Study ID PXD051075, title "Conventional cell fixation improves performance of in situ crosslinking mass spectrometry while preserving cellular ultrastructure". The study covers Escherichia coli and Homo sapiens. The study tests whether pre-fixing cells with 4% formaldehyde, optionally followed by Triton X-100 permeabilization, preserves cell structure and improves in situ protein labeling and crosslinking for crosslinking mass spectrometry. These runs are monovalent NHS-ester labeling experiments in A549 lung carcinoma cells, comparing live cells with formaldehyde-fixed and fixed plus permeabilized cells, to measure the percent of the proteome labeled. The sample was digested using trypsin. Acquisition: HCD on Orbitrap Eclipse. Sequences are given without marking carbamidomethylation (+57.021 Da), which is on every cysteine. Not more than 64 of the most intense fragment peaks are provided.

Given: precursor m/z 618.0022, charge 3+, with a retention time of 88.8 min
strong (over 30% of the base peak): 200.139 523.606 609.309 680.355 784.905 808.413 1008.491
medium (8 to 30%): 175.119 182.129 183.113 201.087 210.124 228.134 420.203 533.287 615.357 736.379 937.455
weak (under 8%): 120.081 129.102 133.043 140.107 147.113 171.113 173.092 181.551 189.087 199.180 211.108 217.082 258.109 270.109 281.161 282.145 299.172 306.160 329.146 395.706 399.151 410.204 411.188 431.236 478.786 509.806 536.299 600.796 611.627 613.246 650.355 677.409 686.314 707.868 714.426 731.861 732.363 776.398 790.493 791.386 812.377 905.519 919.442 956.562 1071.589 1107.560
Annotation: 171.11 -> b2, 175.12 -> y1, 431.24 -> y5, 478.79 -> y9^2, 523.61 -> y15^3, 536.30 -> y10^2, 615.36 -> y6, 650.36 -> y12^2, 707.87 -> y13^2, 714.43 -> y7, 736.38 -> y14^2, 776.40 -> y15-17^2, 784.91 -> y15^2, 956.56 -> y9, 1071.59 -> y10
Rank 1: LGLPGDEVDNKVK[Propionyl]GAAGR
Probability: 0.40